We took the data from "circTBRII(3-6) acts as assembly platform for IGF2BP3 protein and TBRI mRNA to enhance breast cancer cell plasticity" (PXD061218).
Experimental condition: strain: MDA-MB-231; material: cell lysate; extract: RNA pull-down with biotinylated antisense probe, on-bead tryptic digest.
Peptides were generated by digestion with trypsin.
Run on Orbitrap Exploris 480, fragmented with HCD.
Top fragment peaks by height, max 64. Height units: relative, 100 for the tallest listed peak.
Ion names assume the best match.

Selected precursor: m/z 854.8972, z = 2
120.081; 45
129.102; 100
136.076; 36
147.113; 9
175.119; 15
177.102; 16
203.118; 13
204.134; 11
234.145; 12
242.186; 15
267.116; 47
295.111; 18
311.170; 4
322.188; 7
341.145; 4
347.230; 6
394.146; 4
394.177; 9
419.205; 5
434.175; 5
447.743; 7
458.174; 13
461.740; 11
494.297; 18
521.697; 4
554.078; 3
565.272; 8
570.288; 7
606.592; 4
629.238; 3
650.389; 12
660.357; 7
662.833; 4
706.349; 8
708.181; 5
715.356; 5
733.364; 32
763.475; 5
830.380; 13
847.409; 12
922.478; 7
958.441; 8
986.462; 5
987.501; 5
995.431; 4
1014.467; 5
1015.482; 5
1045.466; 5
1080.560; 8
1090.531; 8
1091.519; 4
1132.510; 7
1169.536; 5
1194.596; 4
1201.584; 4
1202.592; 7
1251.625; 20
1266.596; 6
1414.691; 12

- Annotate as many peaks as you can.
  129.102  y1-H2O
267.116  a2
120.081  F immonium
136.076  Y immonium
1251.625  y12
494.297  y4
295.111  b2
458.174  b3
650.389  y6
1414.691  y13
234.145  y2
147.113  y1
394.177  b3-CH4SO
1080.560  y10
347.230  y3
763.475  y7
1194.596  y11
629.238  b5

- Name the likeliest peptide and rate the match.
  1. M(ox)FYGNSDDIGVFLSK - 99%

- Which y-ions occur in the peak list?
  y1, y2, y3, y4, y6, y7, y10, y11, y12 and y13.

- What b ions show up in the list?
  b2, b3 and b5.